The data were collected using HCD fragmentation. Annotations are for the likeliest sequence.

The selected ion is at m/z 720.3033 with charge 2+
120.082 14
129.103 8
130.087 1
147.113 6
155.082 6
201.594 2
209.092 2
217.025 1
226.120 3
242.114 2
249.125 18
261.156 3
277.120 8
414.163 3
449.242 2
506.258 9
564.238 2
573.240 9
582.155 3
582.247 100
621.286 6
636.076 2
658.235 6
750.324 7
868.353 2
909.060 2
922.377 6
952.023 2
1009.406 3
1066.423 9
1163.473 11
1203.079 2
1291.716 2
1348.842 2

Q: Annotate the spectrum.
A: 147.113: y1 | 261.156: y2 | 449.242: y4 | 506.258: y5 | 621.286: y6 | 750.324: y7 | 922.377: y9 | 1009.406: y10 | 1066.423: y11 | 1163.473: y12 | 582.247: y12++ | 277.120: b2 | 129.103: y1-H2O | 130.087: y1-NH3 | 573.240: y12-H2O++ | 249.125: a2 | 155.082: PG internal | 242.114: PGS internal | 414.163: PGSGD internal | 120.082: immonium F

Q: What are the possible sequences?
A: FEPGSGDEN[+0.9840]GTSNK (confident)

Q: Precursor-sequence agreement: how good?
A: Since the calculated m/z is 720.2997, the error works out to +5.0 ppm.

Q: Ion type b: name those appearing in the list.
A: b2.